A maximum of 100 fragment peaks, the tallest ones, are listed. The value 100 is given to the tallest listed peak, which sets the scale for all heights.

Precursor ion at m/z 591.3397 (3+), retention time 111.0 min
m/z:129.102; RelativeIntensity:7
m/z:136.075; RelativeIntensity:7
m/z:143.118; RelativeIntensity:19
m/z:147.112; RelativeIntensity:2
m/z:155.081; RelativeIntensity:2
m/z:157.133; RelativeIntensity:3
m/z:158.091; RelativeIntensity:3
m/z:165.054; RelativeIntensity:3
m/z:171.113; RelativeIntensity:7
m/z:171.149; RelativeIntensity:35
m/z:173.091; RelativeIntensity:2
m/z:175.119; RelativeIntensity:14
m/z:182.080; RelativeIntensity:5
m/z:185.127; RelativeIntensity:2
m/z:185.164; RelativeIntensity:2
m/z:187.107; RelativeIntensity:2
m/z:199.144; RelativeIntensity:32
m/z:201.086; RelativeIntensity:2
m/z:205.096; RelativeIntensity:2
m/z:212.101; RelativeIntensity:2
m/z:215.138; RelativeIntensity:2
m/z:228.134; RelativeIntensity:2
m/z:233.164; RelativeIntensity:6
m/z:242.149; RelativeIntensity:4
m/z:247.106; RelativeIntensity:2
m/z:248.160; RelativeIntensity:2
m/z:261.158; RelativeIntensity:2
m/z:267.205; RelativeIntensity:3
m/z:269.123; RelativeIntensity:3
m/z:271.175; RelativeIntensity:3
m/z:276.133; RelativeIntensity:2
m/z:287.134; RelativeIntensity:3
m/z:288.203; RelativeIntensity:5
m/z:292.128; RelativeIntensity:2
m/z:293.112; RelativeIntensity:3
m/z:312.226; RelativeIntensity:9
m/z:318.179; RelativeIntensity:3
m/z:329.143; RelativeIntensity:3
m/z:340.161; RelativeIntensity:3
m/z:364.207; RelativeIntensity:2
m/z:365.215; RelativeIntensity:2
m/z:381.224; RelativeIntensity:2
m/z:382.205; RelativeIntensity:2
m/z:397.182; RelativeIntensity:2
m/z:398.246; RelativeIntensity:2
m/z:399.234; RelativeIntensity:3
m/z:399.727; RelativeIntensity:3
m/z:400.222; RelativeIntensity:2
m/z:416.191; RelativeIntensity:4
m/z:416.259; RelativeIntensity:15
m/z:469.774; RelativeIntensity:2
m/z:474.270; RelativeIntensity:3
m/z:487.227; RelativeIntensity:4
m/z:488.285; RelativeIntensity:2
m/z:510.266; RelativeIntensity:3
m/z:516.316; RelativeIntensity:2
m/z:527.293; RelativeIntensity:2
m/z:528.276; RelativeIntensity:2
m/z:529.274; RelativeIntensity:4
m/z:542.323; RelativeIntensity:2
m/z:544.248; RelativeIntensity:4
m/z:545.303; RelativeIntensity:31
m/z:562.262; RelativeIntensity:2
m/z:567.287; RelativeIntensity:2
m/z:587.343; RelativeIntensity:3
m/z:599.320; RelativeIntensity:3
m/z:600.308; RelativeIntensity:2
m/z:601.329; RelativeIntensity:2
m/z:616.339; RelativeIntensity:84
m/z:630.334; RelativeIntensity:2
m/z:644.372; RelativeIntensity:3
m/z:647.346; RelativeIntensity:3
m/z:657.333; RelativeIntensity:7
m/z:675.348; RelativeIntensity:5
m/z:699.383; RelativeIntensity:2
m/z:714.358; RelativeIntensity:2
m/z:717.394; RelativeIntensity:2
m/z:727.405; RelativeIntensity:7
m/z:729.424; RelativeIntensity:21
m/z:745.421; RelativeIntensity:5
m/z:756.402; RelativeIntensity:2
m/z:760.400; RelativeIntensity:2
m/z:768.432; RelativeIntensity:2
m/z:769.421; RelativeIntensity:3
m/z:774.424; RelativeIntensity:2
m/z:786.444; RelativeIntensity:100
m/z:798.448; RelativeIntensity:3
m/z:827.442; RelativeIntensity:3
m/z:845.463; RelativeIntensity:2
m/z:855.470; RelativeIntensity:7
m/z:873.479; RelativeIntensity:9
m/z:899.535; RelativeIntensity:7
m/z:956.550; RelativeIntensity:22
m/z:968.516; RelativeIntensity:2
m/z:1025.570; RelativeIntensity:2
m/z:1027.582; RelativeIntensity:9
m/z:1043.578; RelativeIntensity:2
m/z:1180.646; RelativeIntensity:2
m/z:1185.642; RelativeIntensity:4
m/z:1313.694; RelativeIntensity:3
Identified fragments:
175.12,y_1
288.20,y_2
416.26,y_3
545.30,y_4
616.34,y_5
729.42,y_6
365.22,y_6++
786.44,y_7
899.54,y_8
956.55,y_9
1027.58,y_10
1185.64,y_12
199.14,b_2
312.23,b_3
516.32,b_5
644.37,b_7
745.42,b_8
873.48,b_10
1043.58,b_12
158.09,y_1-NH3
271.18,y_2-NH3
398.25,y_3-H2O
399.23,y_3-NH3
527.29,y_4-H2O
528.28,y_4-NH3
599.32,y_5-NH3
768.43,y_7-H2O
769.42,y_7-NH3
469.77,y_9-H2O++
727.41,b_8-H2O
798.45,b_9-H2O
855.47,b_10-H2O
1025.57,b_12-H2O
171.15,a_2
143.12,int. GI-CO
155.08,int. TA-H2O
157.13,int. IA-CO
171.11,int. GI
173.09,int. TA
185.13,int. IA
201.09,int. AE
205.10,int. FG
228.13,int. GIG
233.16,int. IF-CO
242.15,int. QL
261.16,int. IF
276.13,int. FGA
287.13,int. GAGT
318.18,int. IFG
329.14,int. AEQ
Putative peptide: VVIFGAGTAGIGIAEQLR - almost certain, 99%
Elemental formula: C80H134N22O23 | Calculated mass: 1770.9992 Da | Explained intensity: 79% | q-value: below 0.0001 | Protein: Malate dehydrogenase (BATR1942_12745, A0ABM5M063) | Protein positions: 301-318 | Organism: Bacillus atrophaeus

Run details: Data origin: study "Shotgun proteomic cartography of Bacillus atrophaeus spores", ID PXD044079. The analysed material came from Bacillus atrophaeus ATCC 9372. The sample: strain: ATCC 9372; material: spores; extract: SDS-PAGE single band, trypsin digest. Digestion: trypsin. These spectra were measured on Q Exactive HF.